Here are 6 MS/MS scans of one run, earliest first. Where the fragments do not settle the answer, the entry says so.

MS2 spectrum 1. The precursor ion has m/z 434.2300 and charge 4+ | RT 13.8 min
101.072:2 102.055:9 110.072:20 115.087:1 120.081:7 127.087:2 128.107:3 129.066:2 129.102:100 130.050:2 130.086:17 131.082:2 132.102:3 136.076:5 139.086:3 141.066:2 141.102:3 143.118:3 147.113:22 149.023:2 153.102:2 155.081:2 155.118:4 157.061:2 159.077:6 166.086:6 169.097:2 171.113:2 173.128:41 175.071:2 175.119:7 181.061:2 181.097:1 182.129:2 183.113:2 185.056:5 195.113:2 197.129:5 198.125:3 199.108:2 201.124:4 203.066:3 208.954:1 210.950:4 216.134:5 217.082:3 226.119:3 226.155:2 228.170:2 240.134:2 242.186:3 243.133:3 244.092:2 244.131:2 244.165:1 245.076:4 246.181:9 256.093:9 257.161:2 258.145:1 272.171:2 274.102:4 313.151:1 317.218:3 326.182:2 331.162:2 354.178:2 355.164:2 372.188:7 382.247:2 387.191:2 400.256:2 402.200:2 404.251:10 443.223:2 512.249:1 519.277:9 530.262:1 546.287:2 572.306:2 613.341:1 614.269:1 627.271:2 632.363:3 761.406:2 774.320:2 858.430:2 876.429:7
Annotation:
147.11,y1
246.18,y2
317.22,y3
404.25,y4
519.28,y5
632.36,y6
761.41,y7
876.43,y8
546.29,y10^2
201.12,b2
400.26,b4
572.31,b6
129.10,y1-H2O
130.09,y1-NH3
228.17,y2-H2O
858.43,y8-H2O
183.11,b2-H2O
382.25,b4-H2O
173.13,a2
240.13,int SAV-H2O
244.09,int AGN(+0.98)
256.09,int N(+0.98)AS-H2O
257.16,int KAG
258.15,int SAV
274.10,int N(+0.98)AS
313.15,int SKD-H2O
331.16,int SKD
372.19,int KAGN(+0.98)
387.19,int IDSA
402.20,int N(+0.98)ASK
102.06,imm(E)
Candidate: SLKAGN(+0.98)ASKDEIDSAVK
Confidence in the match: 98%
Formula: C72H124N20O29
Theoretical neutral mass: 1732.8843 Da
Precursor error: +3.8 ppm

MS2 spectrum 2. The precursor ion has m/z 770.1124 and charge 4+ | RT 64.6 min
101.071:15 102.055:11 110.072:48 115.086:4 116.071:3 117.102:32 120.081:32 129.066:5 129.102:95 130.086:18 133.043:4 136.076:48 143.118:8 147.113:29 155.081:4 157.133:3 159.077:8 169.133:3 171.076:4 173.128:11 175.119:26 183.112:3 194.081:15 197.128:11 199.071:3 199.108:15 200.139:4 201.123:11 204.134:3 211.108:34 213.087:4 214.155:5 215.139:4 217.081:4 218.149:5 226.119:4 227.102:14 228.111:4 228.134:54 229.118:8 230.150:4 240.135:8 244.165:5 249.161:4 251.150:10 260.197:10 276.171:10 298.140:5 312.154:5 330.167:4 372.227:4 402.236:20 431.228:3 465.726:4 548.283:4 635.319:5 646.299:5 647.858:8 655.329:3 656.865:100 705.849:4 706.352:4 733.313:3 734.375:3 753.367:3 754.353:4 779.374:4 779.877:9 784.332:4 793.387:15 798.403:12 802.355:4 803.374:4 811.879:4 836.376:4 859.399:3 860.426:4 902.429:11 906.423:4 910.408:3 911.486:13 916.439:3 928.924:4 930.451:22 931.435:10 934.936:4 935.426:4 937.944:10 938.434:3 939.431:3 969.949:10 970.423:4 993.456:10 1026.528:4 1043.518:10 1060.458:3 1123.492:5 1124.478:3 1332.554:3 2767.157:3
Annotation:
147.11,y1
260.20,y2
548.28,y4
635.32,y5
706.35,y6
793.39,y7
930.45,y8
465.73,y8^2
705.85,y12^2
1123.49,y19^2
993.46,y25^3
228.13,b2
129.10,y1-H2O
130.09,y1-NH3
928.92,y16-NH3^2
211.11,b2-NH3
200.14,a2
312.15,int IDT-H2O
330.17,int IDT
101.07,imm(Q)
102.06,imm(E)
110.07,imm(H)
120.08,imm(F)
133.04,imm(C(cam))
136.08,imm(Y)
Candidate: VQIDTFKENENGEYTEHLHSASC(+57.02)QIK
Confidence in the match: 85%
Next best: other [15%]
Formula: C131H201N37O47S
Theoretical neutral mass: 3076.4196 Da
Precursor error: +0.3 ppm

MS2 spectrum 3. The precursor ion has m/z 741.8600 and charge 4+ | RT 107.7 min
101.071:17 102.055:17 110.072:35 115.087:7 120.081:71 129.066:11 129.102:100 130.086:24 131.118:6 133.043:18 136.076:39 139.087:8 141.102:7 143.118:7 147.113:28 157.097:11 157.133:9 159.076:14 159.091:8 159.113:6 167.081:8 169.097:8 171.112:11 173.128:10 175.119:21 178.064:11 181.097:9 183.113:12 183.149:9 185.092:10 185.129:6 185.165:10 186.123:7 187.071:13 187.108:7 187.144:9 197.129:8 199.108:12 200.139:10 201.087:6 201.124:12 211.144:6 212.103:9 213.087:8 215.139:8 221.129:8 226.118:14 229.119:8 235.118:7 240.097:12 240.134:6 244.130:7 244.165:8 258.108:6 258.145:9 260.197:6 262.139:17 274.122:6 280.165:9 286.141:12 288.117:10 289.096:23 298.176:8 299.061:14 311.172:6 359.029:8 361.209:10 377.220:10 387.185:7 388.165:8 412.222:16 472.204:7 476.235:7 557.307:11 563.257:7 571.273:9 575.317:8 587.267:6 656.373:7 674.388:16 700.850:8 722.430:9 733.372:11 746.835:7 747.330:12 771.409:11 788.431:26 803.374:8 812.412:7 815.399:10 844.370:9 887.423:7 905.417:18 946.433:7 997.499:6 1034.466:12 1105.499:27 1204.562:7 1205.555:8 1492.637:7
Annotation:
147.11,y1
262.14,y2
361.21,y3
476.24,y4
733.37,y6
905.42,y8
1034.47,y9
1105.50,y10
1204.56,y11
747.33,y13^2
946.43,y17^2
377.22,b3
575.32,b5
674.39,b6
788.43,b7
129.10,y1-H2O
130.09,y1-NH3
244.13,y2-H2O
587.27,y5-H2O
887.42,y8-H2O
557.31,b5-H2O
656.37,b6-H2O
771.41,b7-NH3
240.10,int AEG-H2O
258.11,int AEG
280.17,int PTV-H2O
286.14,int PST
288.12,int TGE
298.18,int PTV
311.17,int VNP
387.19,int TGEV
472.20,int PSTGE
571.27,int PSTGEV
102.06,imm(E)
120.08,imm(F)
133.04,imm(C(cam))
1205.56,y11+i
Candidate: KTFPTVNPSTGEVIC(+57.02)Q(+0.98)VAEGDKEDVDK
Confidence in the match: 60%
Next best: KTFPTVNPSTGEVIC(+57.02)QVAEGDKEDVDK selected as M+1 [35%]

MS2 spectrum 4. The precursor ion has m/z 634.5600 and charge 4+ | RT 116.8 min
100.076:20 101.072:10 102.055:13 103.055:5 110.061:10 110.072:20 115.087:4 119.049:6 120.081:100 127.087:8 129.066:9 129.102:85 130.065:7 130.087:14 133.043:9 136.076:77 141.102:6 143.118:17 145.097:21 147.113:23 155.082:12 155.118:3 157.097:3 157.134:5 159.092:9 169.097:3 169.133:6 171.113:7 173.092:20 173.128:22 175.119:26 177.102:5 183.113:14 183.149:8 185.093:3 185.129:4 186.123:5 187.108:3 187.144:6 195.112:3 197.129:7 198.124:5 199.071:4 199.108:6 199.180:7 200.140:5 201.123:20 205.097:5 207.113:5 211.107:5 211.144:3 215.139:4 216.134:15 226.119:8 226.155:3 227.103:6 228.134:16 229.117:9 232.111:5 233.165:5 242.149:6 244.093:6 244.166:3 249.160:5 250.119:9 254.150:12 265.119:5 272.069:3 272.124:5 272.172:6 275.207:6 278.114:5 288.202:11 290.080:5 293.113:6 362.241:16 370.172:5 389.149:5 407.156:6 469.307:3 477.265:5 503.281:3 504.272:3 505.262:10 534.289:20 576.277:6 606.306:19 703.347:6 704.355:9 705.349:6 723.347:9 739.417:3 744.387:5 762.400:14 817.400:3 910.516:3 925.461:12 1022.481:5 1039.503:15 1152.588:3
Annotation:
147.11,y1
275.21,y2
362.24,y3
477.27,y4
534.29,y5
762.40,y7
925.46,y8
1039.50,y9
1152.59,y10
173.09,b2
129.10,y1-H2O
130.09,y1-NH3
744.39,y7-H2O
1022.48,y9-NH3
155.08,b2-H2O
254.15,b3-H2O
145.10,a2
244.17,a3
272.12,int VGD
389.15,int VEC(+57.02)
407.16,int NYE
101.07,imm(Q)
102.06,imm(E)
120.08,imm(F)
133.04,imm(C(cam))
136.08,imm(Y)
Candidate: ATVEC(+57.02)VKDQFGFINYEVGDSKK selected as M+1
Confidence in the match: 75%
Next best: ATVEC(+57.02)VKDQ(+0.98)FGFINYEVGDSKK [10%]
Either deamidation, or the instrument picked a heavier isotope.

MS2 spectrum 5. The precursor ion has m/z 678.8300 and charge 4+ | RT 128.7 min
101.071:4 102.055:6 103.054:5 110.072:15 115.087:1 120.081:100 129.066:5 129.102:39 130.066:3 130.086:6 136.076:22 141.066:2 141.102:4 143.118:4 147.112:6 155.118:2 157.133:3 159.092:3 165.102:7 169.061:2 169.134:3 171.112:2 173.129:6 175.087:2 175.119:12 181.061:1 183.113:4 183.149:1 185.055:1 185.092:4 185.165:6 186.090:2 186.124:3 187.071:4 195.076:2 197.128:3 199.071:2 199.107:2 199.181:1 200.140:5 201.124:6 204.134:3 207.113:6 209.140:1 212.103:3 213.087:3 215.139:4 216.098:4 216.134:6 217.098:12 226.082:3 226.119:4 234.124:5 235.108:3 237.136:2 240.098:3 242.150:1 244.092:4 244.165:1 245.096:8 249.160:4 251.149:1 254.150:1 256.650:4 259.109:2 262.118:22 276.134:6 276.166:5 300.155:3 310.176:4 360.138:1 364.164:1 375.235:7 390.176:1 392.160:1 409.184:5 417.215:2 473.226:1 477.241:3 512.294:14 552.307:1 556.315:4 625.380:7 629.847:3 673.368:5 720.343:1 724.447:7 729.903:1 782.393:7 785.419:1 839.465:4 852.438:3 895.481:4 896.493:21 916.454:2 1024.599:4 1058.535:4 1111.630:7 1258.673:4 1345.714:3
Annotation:
175.12,y1
276.17,y2
375.24,y3
512.29,y4
256.65,y4^2
625.38,y5
724.45,y6
242.15,y6^3
839.47,y7
896.49,y8
1024.60,y9
1111.63,y10
556.32,y10^2
1258.67,y11
629.85,y11^2
1345.71,y12
673.37,y12^2
729.90,y13^2
916.45,y16^2
262.12,b2
409.18,b3
785.42,y14-H2O^2
245.10,b2-NH3
392.16,b3-NH3
234.12,a2
173.13,int LS-CO
183.11,int LS-H2O
186.12,int KG
201.12,int LS
207.11,int SF-CO
209.14,int HV-CO
216.13,int SK
217.10,int SF-H2O
235.11,int SF
237.14,int HV
251.15,int IH
276.13,int FQ
390.18,int NFQ
101.07,imm(Q)
102.06,imm(E)
110.07,imm(H)
120.08,imm(F)
Candidate: FNFQQTN(+0.98)EDELSFSKGDVIHVTR
Confidence in the match: 35%
Next best: FNFQQ(+0.98)TNEDELSFSKGDVIHVTR [25%]; FNFQ(+0.98)QTNEDELSFSKGDVIHVTR [20%]; FNFQQTNEDELSFSKGDVIHVTR selected as M+1 [15%]

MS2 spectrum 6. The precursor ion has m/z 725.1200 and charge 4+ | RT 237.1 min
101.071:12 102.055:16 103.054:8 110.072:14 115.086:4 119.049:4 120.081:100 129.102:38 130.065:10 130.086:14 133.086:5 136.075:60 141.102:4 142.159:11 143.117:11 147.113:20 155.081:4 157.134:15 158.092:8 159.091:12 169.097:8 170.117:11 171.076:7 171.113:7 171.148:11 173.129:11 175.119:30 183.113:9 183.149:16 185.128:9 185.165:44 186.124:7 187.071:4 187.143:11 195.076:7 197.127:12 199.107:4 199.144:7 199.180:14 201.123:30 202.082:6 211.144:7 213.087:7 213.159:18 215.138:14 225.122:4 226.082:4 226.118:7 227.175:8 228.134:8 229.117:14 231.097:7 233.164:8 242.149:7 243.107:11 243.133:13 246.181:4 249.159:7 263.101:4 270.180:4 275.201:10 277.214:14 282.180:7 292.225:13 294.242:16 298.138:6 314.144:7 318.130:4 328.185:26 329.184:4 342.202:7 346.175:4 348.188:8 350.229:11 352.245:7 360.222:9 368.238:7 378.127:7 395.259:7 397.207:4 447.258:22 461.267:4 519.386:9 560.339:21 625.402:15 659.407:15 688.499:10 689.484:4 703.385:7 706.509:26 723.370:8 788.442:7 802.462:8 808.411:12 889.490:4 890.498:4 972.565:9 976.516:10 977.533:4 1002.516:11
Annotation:
147.11,y1
246.18,y2
360.22,y3
447.26,y4
560.34,y5
659.41,y6
788.44,y7
889.49,y8
213.16,b2
328.19,b3
129.10,y1-H2O
130.09,y1-NH3
185.17,a2
314.14,int NQA
318.13,int STE
342.20,int EVL
101.07,imm(Q)
102.06,imm(E)
120.08,imm(F)
136.08,imm(Y)
890.50,y8+i
Candidate: LVDISYGGENGFNQAIELSTEVLSNVK selected as M+1
Confidence in the match: 80%
Next best: LVDISYGGEN(+0.98)GFNQAIELSTEVLSNVK [10%]; other [10%]

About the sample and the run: Material from Homo sapiens was analysed. The sample: strain: HUVEC (primary human umbilical vein endothelial cells); material: endothelial cells; treatment: interleukin 1-beta; extract: cytoplasmic fraction; method: Q Exactive, data-dependent acquisition, label-free. The peptides come from proteins digested with trypsin. For these spectra the fragmentation method was HCD.